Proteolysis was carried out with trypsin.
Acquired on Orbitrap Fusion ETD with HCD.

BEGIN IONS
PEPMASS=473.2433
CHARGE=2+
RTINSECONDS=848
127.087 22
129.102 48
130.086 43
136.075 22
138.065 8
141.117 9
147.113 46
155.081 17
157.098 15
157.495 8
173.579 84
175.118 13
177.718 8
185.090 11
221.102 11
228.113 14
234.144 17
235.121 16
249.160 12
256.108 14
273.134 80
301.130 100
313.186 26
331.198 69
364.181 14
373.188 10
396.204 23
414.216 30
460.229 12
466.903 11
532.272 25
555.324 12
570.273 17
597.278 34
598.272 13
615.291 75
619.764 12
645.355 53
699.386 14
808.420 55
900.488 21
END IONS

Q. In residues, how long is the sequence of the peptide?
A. 8 residues long.

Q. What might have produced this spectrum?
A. HYISNPSK, 0.99

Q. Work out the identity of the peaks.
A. 129.102 y(1)-H2O+ | 130.086 y(1)-NH3+ | 136.075 immonium Y | 147.113 y(1)+ | 157.098 int PS-CO | 185.090 int PS | 234.144 y(2)+ | 273.134 a(2)+ | 301.130 b(2)+ | 313.186 y(3)-H2O+ | 331.198 y(3)+ | 396.204 b(3)-H2O+ | 414.216 b(3)+ | 532.272 y(5)+ | 597.278 b(5)-H2O+ | 615.291 b(5)+ | 645.355 y(6)+ | 808.420 y(7)+